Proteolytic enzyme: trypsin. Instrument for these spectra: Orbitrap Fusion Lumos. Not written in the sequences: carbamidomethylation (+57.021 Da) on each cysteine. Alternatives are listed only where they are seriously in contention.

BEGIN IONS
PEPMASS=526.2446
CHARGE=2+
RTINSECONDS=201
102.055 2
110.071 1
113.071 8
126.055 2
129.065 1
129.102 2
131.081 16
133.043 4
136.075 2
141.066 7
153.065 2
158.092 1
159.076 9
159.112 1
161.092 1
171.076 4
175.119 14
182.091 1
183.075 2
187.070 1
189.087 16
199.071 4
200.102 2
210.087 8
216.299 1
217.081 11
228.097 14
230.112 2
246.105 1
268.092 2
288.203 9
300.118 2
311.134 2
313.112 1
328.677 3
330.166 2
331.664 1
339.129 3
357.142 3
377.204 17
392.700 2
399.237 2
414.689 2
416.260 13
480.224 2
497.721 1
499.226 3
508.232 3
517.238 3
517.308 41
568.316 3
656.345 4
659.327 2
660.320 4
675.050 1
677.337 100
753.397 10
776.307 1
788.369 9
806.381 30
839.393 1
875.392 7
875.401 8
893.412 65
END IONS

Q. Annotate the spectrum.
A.
* 175.12 = y_1 +R
* 288.20 = y_2 +L
* 416.26 = y_3 +Q
* 517.31 = y_4 +T
* 677.34 = y_5 +C
* 806.38 = y_6 +E
* 893.41 = y_7 +S
* 159.08 = b_2 +GT
* 246.11 = b_3 +S
* 158.09 = y_1-NH3
* 399.24 = y_3-NH3
* 659.33 = y_5-H2O
* 330.17 = y_5-H2O^2
* 788.37 = y_6-H2O
* 875.40 = y_7-H2O
* 141.07 = b_2-H2O
* 228.10 = b_3-H2O
* 357.14 = b_4-H2O
* 131.08 = a_2
* 517.24 = precursor-H2O^2
* 161.09 = TS-CO internal
* 171.08 = TS-H2O internal
* 189.09 = TS internal
* 199.07 = SE-H2O internal
* 217.08 = SE internal
* 230.11 = TQ internal
* 102.06 = E immonium
* 133.04 = C(cam) immonium

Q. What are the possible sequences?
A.
  GTSECTQLR (confidence 99%)

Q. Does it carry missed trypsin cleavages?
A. It has none.

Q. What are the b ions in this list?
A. b2 and b3.

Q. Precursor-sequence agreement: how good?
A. The computed m/z is 526.2455; the error is therefore -1.7 ppm.